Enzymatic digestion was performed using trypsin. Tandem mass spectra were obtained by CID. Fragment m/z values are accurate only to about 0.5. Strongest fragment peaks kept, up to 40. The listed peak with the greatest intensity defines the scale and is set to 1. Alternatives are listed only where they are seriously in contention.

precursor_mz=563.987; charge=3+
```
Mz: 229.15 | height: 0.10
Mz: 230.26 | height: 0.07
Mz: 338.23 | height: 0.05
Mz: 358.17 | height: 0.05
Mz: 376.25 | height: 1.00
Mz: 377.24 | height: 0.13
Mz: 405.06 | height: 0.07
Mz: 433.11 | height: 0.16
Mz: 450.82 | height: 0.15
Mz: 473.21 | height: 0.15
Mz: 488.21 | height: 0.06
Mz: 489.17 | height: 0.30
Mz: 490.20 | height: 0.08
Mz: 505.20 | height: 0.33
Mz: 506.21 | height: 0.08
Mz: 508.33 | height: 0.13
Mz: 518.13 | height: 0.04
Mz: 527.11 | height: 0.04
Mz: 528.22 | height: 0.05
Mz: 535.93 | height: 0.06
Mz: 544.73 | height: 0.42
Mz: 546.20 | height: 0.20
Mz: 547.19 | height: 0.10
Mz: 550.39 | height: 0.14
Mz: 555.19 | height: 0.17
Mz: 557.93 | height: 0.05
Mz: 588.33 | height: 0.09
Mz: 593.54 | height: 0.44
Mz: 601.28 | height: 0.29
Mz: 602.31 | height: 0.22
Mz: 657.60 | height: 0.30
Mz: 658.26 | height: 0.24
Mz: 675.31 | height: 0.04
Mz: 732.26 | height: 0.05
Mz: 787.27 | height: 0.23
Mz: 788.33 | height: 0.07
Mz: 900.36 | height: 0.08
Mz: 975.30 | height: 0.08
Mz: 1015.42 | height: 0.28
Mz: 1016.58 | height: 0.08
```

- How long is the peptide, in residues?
  10 residues in total.

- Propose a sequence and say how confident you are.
  [+229.1629]-EWLEIDLGEK[+229.1629]
ID confidence: 0.99

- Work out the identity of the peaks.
  376.25 -> y1, 505.20 -> y2, 675.31 -> y4, 338.23 -> y4 2+, 787.27 -> b4, 900.36 -> b5, 450.82 -> b5 2+, 1015.42 -> b6, 508.33 -> b6 2+, 593.54 -> b8 2+, 657.60 -> b9 2+, 358.17 -> y1-H2O, 488.21 -> y2-NH3, 527.11 -> b2-H2O, 557.93 -> prec-H2O 3+, 377.24 -> y1 isotope, 506.21 -> y2 isotope, 788.33 -> b4 isotope, 1016.58 -> b6 isotope